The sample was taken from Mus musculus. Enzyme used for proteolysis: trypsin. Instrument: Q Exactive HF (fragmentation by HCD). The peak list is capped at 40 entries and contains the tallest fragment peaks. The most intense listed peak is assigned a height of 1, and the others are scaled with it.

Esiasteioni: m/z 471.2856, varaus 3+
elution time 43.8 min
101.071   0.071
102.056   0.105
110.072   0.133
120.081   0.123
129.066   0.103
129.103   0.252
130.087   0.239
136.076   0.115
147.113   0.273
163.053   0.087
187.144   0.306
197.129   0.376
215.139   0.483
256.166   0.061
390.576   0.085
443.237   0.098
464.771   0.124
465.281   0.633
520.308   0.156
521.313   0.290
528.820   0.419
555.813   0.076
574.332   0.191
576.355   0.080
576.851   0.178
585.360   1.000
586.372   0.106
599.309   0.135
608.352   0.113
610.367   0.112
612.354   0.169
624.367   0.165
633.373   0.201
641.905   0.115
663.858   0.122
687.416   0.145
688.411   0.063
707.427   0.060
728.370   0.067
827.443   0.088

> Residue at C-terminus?
K, lysine.

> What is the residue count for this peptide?
A total of 12 residues.

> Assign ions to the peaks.
y1 +K 147.113
y5 574.332
y6 +I 687.416
y9 2+ +NRV 528.820
y10 2+ +I 585.360
y10 3+ 390.576
y11 2+ +I 641.905
b11 2+ 633.373
y1-H2O 129.103
y1-NH3 130.087
y9-NH3 2+ 520.308
y10-H2O 2+ 576.355
y10-NH3 2+ 576.851
b5-H2O 608.352
b6-H2O 707.427
b11-H2O 2+ 624.367
a1 102.056
a2 215.139
prec-H2O 3+ 465.281

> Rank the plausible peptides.
EIINRVIARAEK [secure, 99%]